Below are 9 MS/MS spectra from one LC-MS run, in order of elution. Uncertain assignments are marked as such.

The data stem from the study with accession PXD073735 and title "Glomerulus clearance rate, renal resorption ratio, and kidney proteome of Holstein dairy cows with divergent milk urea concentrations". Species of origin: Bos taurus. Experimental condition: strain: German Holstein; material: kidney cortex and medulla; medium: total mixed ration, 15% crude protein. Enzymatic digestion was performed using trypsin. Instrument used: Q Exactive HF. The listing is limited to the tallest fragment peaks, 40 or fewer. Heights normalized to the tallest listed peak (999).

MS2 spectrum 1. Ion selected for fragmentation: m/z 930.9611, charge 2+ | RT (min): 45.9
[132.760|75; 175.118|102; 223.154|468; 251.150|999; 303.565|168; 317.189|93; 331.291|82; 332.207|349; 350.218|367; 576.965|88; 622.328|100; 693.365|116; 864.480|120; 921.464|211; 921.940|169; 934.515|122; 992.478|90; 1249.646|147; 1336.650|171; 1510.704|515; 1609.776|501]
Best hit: HLVC[Propionamide]SSGGNAGIAAAYAAR isolated at M+1 [very high]
Fragment assignments: y1 at 175.118 | a2 at 223.154 | b2 at 251.150 | y3 at 317.189 | b3-18 at 332.207 | b3 at 350.218 | y6 at 622.328 | y7 at 693.365 | parent-18(2+) at 921.464 | parent-17(2+) at 921.940 | y10 at 934.515 | y15 at 1336.650 | y16 at 1510.704 | y17 at 1609.776

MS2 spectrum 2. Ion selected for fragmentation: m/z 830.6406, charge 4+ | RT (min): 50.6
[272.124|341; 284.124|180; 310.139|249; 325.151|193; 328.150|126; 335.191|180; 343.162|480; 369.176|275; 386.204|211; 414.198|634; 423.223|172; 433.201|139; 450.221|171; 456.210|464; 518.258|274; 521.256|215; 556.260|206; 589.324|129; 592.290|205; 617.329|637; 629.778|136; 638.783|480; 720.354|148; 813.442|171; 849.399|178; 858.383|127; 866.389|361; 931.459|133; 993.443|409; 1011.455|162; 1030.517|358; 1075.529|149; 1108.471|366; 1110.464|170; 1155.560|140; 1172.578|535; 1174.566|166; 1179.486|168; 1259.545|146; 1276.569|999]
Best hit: AAEAAPPPPEVPVETEPTEQPADGSEQAADTSK isolated at M+3 [high]
Fragment assignments: b3 at 272.124 | internal PAD at 284.124 | internal TEP-18 at 310.139 | b4-18 at 325.151 | internal TEP at 328.150 | y3 at 335.191 | b4 at 343.162 | internal EAAP at 369.176 | a5 at 386.204 | b5 at 414.198 | internal PPEV at 423.223 | y4-17 at 433.201 | y4 at 450.221 | internal PTEQ at 456.210 | internal PPPPE at 518.258 | y5 at 521.256 | internal PVETE at 556.260 | y6 at 592.290 | internal PPPPEV at 617.329 | y13-18(2+) at 629.778 | y13(2+) at 638.783 | y7 at 720.354 | y8 at 849.399 | y17(2+) at 866.389 | b10 at 931.459 | y10 at 993.443 | b11 at 1030.517 | y11 at 1108.471 | y13-17 at 1259.545 | y13 at 1276.569

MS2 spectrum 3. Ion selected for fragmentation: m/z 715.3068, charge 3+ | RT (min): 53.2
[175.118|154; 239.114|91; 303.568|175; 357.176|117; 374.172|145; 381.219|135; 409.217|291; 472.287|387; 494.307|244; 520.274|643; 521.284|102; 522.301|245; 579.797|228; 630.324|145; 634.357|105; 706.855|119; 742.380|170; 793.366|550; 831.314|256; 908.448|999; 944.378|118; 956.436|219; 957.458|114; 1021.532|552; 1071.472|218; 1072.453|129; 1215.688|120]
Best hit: SGGDEQQELQDYGSEPFEK isolated at M+1 [high]
Fragment assignments: internal LQD at 357.176 | internal EPF at 374.172 | y4 at 520.274 | y7 at 793.366 | b8 at 831.314 | b9 at 944.378 | y8 at 956.436 | y9 at 1071.472 | b10 at 1072.453

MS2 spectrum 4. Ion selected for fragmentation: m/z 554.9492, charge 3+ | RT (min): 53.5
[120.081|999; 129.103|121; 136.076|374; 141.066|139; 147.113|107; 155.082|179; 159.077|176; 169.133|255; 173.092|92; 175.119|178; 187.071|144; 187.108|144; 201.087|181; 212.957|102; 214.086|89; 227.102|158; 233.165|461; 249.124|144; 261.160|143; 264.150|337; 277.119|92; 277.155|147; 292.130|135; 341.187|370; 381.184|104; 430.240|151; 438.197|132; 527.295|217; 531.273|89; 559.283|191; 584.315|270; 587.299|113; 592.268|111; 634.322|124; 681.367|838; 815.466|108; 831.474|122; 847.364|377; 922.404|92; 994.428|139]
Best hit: EAFPVGPGPEPGPPASR isolated at M+1 [high]
Fragment assignments: F immonium at 120.081 | internal AS-18 at 141.066 | internal GP at 155.082 | internal AS at 159.077 | a2 at 173.092 | y1 at 175.119 | b2 at 201.087 | internal PE at 227.102 | y5(2+) at 264.150 | y7(2+) at 341.187 | y4 at 430.240 | y5 at 527.295 | y11(2+) at 531.273 | y6 at 584.315 | y7 at 681.367

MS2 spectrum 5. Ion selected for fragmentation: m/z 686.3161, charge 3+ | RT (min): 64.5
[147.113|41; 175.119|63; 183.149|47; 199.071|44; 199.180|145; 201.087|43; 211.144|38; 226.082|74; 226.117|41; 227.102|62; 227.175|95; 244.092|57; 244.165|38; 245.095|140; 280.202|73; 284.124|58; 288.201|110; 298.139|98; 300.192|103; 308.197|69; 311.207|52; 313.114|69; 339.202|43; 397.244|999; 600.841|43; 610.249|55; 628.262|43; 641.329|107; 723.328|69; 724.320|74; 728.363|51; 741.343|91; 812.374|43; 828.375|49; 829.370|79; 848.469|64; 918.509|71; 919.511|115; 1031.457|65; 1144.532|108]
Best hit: ENSPEALAETASESPM[Oxidation]PPLA [high]
Fragment assignments: internal PL-28 at 183.149 | internal EA at 201.087 | internal PL at 211.144 | b2-18 at 226.082 | internal PE at 227.102 | b2 at 244.092 | internal PM[Oxidation] at 245.095 | internal PEA at 298.139 | y3 at 300.192 | internal PPL at 308.197 | b3-18 at 313.114 | y4 at 397.244 | b6-18 at 610.249 | b6 at 628.262 | y6 at 641.329 | b7-18 at 723.328 | b7-17 at 724.320 | y7 at 728.363 | b7 at 741.343 | b8 at 812.374

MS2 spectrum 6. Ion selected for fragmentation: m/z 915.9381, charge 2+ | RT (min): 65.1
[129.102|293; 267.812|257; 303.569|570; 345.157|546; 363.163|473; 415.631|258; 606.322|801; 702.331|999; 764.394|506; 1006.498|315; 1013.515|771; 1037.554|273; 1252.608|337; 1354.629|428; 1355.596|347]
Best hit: GFSAISC[Propionamide]TVEGTPASFGK isolated at M+1 [low]
Fragment assignments: y1-18 at 129.102 | b4-18 at 345.157 | b4 at 363.163 | y6 at 606.322 | y8 at 764.394 | y13 at 1354.629

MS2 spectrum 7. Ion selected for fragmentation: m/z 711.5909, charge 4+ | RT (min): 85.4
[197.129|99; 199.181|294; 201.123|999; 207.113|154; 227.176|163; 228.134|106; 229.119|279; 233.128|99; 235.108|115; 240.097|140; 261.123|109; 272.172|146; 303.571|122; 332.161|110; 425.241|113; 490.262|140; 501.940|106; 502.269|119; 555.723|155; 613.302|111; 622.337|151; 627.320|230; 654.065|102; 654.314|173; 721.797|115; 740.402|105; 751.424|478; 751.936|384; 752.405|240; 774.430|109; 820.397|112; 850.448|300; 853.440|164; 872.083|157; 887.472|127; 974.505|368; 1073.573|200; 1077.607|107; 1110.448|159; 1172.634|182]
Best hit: DLPAM[Oxidation]DKDSFSDPYAVVSFLHQSQK isolated at M+2 [high]
Fragment assignments: a2 at 201.123 | internal SF-28 at 207.113 | b2 at 229.119 | internal PY-28 at 233.128 | internal SF at 235.108 | internal PY at 261.123 | internal PYA at 332.161 | y4 at 490.262 | y13(3+) at 501.940 | y13(3+) M+1 at 502.269 | y11(2+) at 622.337 | y5 at 627.320 | y23(4+) at 654.065 | y23(4+) M+1 at 654.314 | y6 at 740.402 | y13(2+) at 752.405 | y15(2+) at 853.440 | y7 at 887.472 | y8 at 974.505 | y9 at 1073.573 | y10 at 1172.634

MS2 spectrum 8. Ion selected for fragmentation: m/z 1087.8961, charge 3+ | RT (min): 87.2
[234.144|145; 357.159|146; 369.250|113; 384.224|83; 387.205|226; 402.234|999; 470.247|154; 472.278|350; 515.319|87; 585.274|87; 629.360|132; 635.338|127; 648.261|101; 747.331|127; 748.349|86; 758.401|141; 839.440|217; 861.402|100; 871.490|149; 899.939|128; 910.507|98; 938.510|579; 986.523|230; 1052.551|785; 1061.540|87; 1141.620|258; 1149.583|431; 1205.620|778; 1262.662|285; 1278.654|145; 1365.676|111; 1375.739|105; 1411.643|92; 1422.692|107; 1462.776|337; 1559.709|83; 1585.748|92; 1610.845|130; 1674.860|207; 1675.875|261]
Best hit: RVYGSYLVNPESGYNVSLLYDLENLPASK isolated at M+1 [high]
Fragment assignments: y2 at 234.144 | y4-18 at 384.224 | y4 at 402.234 | y5 at 515.319 | y6 at 629.360 | internal PESGYN at 648.261 | y7 at 758.401 | b7 at 839.440 | y8 at 871.490 | b16(2+) at 899.939 | a8 at 910.507 | b8 at 938.510 | y9 at 986.523 | b9 at 1052.551 | y11 at 1262.662 | b11 at 1278.654 | b12 at 1365.676 | y12 at 1375.739 | b13 at 1422.692 | y13 at 1462.776 | b14 at 1585.748 | y15 at 1675.875

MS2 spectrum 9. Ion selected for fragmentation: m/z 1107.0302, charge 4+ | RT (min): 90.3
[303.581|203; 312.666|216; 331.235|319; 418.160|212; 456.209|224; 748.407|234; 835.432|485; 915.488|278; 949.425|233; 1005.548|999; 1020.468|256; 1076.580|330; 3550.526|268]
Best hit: YLSQEEAQAVDQELFNEYQFSVDQLMELAGLSC[Propionamide]ATAIAK isolated at M+1 [low]
Fragment assignments: y3 at 331.235 | y7 at 748.407 | y8 at 835.432 | b8 at 949.425 | y10 at 1005.548 | b9 at 1020.468 | y11 at 1076.580